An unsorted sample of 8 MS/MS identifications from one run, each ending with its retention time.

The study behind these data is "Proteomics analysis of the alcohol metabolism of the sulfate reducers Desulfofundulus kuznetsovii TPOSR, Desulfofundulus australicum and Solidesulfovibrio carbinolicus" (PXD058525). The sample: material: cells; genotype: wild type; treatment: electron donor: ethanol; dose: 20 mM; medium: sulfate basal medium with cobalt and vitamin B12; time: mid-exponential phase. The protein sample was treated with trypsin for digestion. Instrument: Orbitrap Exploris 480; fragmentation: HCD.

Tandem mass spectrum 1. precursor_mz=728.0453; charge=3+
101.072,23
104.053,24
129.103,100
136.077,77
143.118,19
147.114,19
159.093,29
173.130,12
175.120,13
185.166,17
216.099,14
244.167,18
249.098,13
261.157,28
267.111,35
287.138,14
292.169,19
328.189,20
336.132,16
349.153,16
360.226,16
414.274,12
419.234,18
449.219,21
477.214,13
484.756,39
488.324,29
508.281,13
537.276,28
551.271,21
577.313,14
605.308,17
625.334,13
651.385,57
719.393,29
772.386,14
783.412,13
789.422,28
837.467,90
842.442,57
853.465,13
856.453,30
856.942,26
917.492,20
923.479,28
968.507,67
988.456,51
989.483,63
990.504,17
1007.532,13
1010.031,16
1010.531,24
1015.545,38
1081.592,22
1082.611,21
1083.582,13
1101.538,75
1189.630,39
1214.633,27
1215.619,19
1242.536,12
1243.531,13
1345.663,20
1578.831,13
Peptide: YGQGAKPGDGGLLMWYKVNK [near certain]
Fragment ions: y1 = 147.114; y2 = 261.157; y3 = 360.226; y4 = 488.324; y5 = 651.385; y6 = 837.467; y6^2 = 419.234; y7 = 968.507; y7^2 = 484.756; y8 = 1081.592; y14^2 = 789.422; y15^2 = 853.465; y17^2 = 917.492; y19^2 = 1010.031; b3 = 349.153; b5 = 477.214; b6 = 605.308; b11 = 988.456; b12 = 1101.538; b12^2 = 551.271; b13 = 1214.633; b14 = 1345.663; y1-H2O = 129.103; a5 = 449.219; a6 = 577.313; internal YK = 292.169; imm. Q = 101.072; imm. M = 104.053; imm. Y = 136.077; imm. W = 159.093; y19^2+i = 1010.531
Retention time: 27.0 min

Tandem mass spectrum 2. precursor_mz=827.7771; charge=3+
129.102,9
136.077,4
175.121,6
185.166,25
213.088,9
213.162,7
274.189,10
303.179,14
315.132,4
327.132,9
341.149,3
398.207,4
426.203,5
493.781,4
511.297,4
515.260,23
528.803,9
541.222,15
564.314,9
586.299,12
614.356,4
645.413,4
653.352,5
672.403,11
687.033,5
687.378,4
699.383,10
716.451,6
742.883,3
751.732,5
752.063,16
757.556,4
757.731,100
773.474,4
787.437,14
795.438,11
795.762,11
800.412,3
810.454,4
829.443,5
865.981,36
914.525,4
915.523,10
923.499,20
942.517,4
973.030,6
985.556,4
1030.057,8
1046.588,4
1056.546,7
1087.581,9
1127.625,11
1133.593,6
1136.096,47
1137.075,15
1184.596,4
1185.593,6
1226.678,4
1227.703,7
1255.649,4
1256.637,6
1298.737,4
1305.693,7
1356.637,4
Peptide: HPLLALAGPDAAVAQDLELAPDQR [near certain]
Fragment ions: y1 = 175.121; y2 = 303.179; y4 = 515.260; y5 = 586.299; y6 = 699.383; y9 = 1056.546; y10 = 1184.596; y11 = 1255.649; b6 = 645.413; b7 = 716.451; b8 = 773.474; b10 = 985.556; b11^2 = 528.803; b12 = 1127.625; b12^2 = 564.314; y8-H2O = 923.499; internal AQD = 315.132; internal PDQ = 341.149
Retention time: 34.4 min

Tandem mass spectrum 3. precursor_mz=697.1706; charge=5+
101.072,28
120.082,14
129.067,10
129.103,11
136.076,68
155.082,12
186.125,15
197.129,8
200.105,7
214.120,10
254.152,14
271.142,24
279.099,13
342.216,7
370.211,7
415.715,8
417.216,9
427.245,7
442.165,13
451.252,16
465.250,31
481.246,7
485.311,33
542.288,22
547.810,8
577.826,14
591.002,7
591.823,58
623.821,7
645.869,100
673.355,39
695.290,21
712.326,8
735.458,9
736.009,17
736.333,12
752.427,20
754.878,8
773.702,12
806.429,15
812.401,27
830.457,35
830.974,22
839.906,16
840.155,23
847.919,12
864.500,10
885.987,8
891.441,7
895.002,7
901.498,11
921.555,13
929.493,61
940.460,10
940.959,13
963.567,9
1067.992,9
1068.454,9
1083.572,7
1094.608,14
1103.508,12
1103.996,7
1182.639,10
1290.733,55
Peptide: KLRADDMVPGVYYDAQGVNVPVMVEHLPLQK [near certain]
Fragment ions: y4 = 485.311; y6 = 735.458; y7 = 864.500; y8 = 963.567; y9 = 1094.608; y9^2 = 547.810; y11 = 1290.733; y11^2 = 645.869; y13^2 = 752.427; b7^2 = 415.715; b8 = 929.493; b8^2 = 465.250; b10 = 1083.572; b10^2 = 542.288; b11 = 1182.639; b11^2 = 591.823; b12^2 = 673.355; b14^2 = 812.401; b15^2 = 847.919; b17^2 = 940.460; y1-H2O = 129.103; y16-NH3^2 = 885.987; a8 = 901.498; internal PG = 155.082; internal VN-CO = 186.125; internal VP = 197.129; internal AQ = 200.105; internal VN = 214.120; internal VPG = 254.152; internal GVN = 271.142; internal YD = 279.099; internal GVNV = 370.211; internal PGVY = 417.216; internal YYD = 442.165; imm. Q = 101.072; imm. Y = 136.076; b17^2+i = 940.959
Retention time: 34.1 min

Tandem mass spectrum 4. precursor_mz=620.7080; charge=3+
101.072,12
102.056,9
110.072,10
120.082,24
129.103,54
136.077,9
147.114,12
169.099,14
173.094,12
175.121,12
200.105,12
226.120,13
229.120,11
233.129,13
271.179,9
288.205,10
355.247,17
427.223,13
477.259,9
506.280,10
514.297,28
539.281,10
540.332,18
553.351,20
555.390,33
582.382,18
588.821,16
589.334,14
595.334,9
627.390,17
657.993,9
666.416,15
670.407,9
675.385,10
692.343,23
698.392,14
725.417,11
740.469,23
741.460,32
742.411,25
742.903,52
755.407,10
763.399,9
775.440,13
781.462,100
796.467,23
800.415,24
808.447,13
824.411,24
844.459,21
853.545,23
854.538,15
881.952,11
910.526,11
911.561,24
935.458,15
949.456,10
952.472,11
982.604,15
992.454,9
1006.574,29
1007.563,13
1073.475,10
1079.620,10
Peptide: RVVPTIDPAGIADPVLVK [near certain]
Fragment ions: y1 = 147.114; y5 = 555.390; y6 = 670.407; y7 = 741.460; y8 = 854.538; y9 = 911.561; y10 = 982.604; y11^2 = 540.332; b3 = 355.247; b5 = 553.351; b7 = 781.462; b10 = 1006.574; y1-H2O = 129.103; y12-NH3^2 = 589.334; b2-NH3^2 = 120.082; b15-H2O^2 = 742.411; b15-NH3^2 = 742.903; internal PAG = 226.120; internal PTID = 427.223
Retention time: 29.3 min

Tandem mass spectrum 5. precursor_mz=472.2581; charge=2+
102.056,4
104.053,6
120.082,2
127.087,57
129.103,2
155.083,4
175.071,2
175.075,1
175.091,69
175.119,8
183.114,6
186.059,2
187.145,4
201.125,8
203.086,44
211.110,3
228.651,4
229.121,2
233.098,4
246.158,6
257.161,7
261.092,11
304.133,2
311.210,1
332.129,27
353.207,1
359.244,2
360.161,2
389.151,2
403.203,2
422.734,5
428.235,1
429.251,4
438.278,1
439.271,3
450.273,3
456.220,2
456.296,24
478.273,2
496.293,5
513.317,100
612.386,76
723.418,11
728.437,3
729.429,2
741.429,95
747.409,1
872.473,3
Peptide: AMEVGPLAR [near certain]
Fragment ions: y1 = 175.119; y2 = 246.158; y3 = 359.244; y4 = 456.296; y4^2 = 228.651; y5 = 513.317; y5^2 = 257.161; y6 = 612.386; y7 = 741.429; y8 = 872.473; b2 = 203.086; b3 = 332.129; y4-NH3 = 439.271; y5-NH3 = 496.293; y7-H2O = 723.418; a2 = 175.091; a3 = 304.133; internal GP-CO = 127.087; internal GP = 155.083; internal EV-CO = 201.125; internal EV-H2O = 211.110; internal EV = 229.121; internal ME-CO = 233.098; internal ME = 261.092; internal MEV = 360.161; imm. E = 102.056; imm. M = 104.053
Retention time: 19.7 min

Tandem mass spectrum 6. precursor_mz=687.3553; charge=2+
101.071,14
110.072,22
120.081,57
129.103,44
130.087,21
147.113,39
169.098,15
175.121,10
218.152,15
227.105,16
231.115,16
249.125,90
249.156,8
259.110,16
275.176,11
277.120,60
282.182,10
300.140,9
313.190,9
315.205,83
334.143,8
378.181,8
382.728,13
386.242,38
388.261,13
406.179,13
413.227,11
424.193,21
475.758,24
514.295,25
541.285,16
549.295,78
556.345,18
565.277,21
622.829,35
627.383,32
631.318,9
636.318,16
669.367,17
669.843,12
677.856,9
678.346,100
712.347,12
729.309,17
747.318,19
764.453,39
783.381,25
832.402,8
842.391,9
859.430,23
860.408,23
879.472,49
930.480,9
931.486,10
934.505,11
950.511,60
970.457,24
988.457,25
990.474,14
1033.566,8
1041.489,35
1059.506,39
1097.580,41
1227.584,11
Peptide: EFFADHLQAPAK [very likely]
Fragment ions: y1 = 147.113; y2 = 218.152; y3 = 315.205; y4 = 386.242; y5 = 514.295; y6 = 627.383; y7 = 764.453; y7^2 = 382.728; y8 = 879.472; y9 = 950.511; y9^2 = 475.758; y10 = 1097.580; y10^2 = 549.295; y11^2 = 622.829; b2 = 277.120; b3 = 424.193; b6 = 747.318; b7 = 860.408; b8 = 988.457; b9 = 1059.506; b11 = 1227.584; y1-H2O = 129.103; y1-NH3 = 130.087; b2-H2O = 259.110; b3-H2O = 406.179; b6-H2O = 729.309; b7-H2O = 842.391; b8-H2O = 970.457; b9-H2O = 1041.489; a2 = 249.125; a7 = 832.402; precursor-H2O^2 = 678.346; internal AP = 169.098; internal LQA = 313.190; internal FAD = 334.143; imm. Q = 101.071; imm. H = 110.072; imm. F = 120.081
Retention time: 22.7 min

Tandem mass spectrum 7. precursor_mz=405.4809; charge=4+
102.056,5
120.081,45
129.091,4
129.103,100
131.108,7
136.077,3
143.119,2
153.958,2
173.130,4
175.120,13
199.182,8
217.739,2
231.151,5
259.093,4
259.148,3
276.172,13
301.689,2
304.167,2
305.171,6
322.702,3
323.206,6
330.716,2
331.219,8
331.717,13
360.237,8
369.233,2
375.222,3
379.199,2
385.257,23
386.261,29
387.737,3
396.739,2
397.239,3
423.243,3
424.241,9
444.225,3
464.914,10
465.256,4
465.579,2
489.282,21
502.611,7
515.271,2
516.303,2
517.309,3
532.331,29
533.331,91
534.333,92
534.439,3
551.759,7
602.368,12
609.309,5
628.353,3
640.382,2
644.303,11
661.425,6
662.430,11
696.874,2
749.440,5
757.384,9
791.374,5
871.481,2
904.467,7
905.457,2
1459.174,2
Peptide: LLGRTEAEFLEGKR [near certain]
Fragment ions: y1 = 175.120; y3 = 360.237; y4 = 489.282; y5 = 602.368; y5^2 = 301.689; y6 = 749.440; y6^2 = 375.222; y12^2 = 696.874; y12^3 = 464.914; y13^3 = 502.611; a2 = 199.182; imm. E = 102.056; imm. F = 120.081
Retention time: 21.6 min

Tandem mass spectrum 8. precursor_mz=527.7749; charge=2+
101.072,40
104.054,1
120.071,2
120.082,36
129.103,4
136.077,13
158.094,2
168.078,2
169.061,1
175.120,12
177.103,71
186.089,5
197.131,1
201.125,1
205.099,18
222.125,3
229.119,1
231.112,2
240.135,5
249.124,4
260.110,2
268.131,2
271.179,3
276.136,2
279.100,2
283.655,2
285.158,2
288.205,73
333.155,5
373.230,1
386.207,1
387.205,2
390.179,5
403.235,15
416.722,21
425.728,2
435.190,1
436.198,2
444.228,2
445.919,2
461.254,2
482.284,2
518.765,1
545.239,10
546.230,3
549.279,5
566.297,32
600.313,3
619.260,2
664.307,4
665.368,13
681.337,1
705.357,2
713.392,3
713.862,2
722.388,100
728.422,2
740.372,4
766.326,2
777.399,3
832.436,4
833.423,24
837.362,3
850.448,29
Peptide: GFQGVYDLR [near certain]
Fragment ions: y1 = 175.120; y2 = 288.205; y3 = 403.235; y4 = 566.297; y4^2 = 283.655; y5 = 665.368; y6 = 722.388; y7 = 850.448; y7^2 = 425.728; b2 = 205.099; b3 = 333.155; b4 = 390.179; y1-NH3 = 158.094; y2-NH3 = 271.179; y3-NH3 = 386.207; y6-NH3 = 705.357; y7-H2O = 832.436; y7-NH3 = 833.423; y7-H2O^2 = 416.722; a2 = 177.103; precursor-H2O^2 = 518.765; internal QG = 186.089; internal DL-CO = 201.125; internal DL = 229.119; internal FQ = 276.136; internal YD = 279.100; internal QGV = 285.158; internal GVYD = 435.190; imm. Q = 101.072; imm. F = 120.082; imm. Y = 136.077
Retention time: 25.5 min